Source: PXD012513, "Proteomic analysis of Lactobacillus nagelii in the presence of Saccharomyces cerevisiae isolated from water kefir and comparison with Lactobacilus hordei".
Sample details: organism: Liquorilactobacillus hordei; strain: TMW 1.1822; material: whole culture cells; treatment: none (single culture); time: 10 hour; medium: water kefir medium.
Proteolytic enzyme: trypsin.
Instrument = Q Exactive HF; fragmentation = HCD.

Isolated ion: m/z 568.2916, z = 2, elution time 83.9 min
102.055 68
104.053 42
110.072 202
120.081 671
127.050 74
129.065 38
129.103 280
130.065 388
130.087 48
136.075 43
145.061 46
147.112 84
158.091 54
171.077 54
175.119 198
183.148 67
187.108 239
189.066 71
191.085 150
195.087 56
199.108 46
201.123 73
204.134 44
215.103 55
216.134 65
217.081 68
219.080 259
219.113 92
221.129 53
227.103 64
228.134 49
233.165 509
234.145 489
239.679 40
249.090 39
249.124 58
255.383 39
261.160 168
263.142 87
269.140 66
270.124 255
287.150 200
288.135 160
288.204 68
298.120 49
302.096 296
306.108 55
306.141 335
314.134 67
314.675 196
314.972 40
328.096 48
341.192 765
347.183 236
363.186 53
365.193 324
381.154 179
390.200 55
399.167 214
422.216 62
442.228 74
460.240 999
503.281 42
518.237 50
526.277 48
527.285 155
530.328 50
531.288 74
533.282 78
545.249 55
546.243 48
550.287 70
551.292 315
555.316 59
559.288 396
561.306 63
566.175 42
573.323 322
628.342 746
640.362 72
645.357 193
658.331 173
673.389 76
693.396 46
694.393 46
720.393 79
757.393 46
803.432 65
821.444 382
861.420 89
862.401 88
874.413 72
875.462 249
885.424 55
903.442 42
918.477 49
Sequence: QWTFLPESK, probability 99%
Mods: none; Calculated monoisotopic mass: 1134.5710 Da; Precursor error: -2.0 ppm; Explained intensity: 35%; Bond coverage: 7 of 8; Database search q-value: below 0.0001; Species: Liquorilactobacillus hordei; Precursor neutral mass: 1134.569 Da; Order not shown by the fragments: Q1-W2
Peak labels: 460.240 is y_4, 120.081 is imm(F), 234.145 is y_2, 559.288 is prec-18^2, 821.444 is y_7, 573.323 is y_5, 129.103 is y_1-18, 399.167 is b_3-17, 287.150 is a_2, 658.331 is b_5-18, 147.112 is y_1, 720.393 is y_6, 442.228 is y_4-18, 102.055 is imm(E), 314.134 is int(PES), 803.432 is y_7-18, 216.134 is y_2-18, 555.316 is y_5-18, 885.424 is b_7-17, 545.249 is b_4-18, 363.186 is y_3, 298.120 is b_2-17, 546.243 is b_4-17, 130.087 is y_1-17